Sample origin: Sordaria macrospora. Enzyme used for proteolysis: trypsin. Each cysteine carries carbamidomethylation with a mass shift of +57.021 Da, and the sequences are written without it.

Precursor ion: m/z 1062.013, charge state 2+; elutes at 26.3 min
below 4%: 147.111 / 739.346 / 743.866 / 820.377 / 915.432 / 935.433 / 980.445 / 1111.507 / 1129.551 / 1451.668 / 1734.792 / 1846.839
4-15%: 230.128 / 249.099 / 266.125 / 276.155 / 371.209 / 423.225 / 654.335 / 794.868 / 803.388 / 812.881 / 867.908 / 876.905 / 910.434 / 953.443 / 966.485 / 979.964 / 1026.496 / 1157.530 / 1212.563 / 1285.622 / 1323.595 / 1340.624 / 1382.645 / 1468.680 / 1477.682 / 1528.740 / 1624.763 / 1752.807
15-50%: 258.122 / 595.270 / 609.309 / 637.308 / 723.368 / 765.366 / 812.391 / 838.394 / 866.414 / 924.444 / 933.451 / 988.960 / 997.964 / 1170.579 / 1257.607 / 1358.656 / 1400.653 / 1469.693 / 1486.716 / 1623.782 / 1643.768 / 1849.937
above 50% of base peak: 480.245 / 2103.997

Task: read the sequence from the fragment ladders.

The precursor has m/z 1062.013 and charge 2+, which gives a neutral mass of 2122.011 Da.

Beginning at water plus a proton (19.018), read the y ions from the C-terminus:
y1 147.111: +128.093 = K
y2 276.155: +129.044 = E
y3 423.225: +147.070 = F
y4 480.245: +57.020 = G
y5 595.270: +115.025 = D
y6 723.368: +128.098 = K
y7 838.394: +115.026 = D
y8 966.485: +128.091 = K
y10 1170.579: +204.094 = perhaps F + G (order unknown)
y11 1257.607: +87.028 = S
y12 1358.656: +101.049 = T
y13 1486.716: +128.060 = Q
y14 1623.782: +137.066 = H
y15 1752.807: +129.025 = E
From the end of the y ladder to the whole peptide (MH+): 370.21 = residues not identified by this step

The b series goes from the N-terminus, and its starting value is a proton (1.007):
b2 258.122: +257.115 = perhaps A + W, or E + Q (order unknown)
b3 371.209: +113.087 = L/I
b5 637.308: +266.099 = perhaps E + H (order unknown)
b6 765.366: +128.058 = Q
b7 866.414: +101.048 = T
b8 953.443: +87.029 = S
b10 1157.530: +204.087 = perhaps F + G (order unknown)
b11 1285.622: +128.092 = K
b12 1400.653: +115.031 = D
b13 1528.740: +128.087 = K
b14 1643.768: +115.028 = D

These steps get as far as {257.115}LEHQTS{204.087}KDKDGFEK, leaving the gaps open. Read L as L or I.

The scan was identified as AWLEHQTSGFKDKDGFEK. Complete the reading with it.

AW accounts for the 257.115 gap (calc. 257.116).
GF accounts for the 204.087 gap (calc. 204.090).
Total: 2122.012 Da calculated, 2122.011 Da from the precursor.

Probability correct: 99%
Peaks accounted for: 147.111 -> y1+, 230.128 -> a2+, 258.122 -> b2+, 266.125 -> int HQ, 276.155 -> y2+, 371.209 -> b3+, 423.225 -> y3+, 480.245 -> y4+, 595.270 -> y5+, 609.309 -> a5+, 637.308 -> b5+, 723.368 -> y6+, 743.866 -> y13++, 765.366 -> b6+, 803.388 -> y14-H2O++, 812.391 -> y14++, 820.377 -> y7-H2O+, 838.394 -> y7+, 866.414 -> b7+, 867.908 -> y15-H2O++, 876.905 -> y15++, 915.432 -> b16-H2O++, 924.444 -> b16++, 933.451 -> y16++, 935.433 -> b8-H2O+, 953.443 -> b8+, 966.485 -> y8+, 979.964 -> b17-H2O++, 980.445 -> b17-NH3++, 988.960 -> b17++, 1026.496 -> y17++, 1157.530 -> b10+, 1170.579 -> y10+, 1257.607 -> y11+, 1285.622 -> b11+, 1340.624 -> y12-H2O+, 1358.656 -> y12+, 1382.645 -> b12-H2O+, 1400.653 -> b12+, 1468.680 -> y13-H2O+, 1469.693 -> y13-NH3+, 1486.716 -> y13+, 1528.740 -> b13+, 1623.782 -> y14+, 1643.768 -> b14+, 1734.792 -> y15-H2O+, 1752.807 -> y15+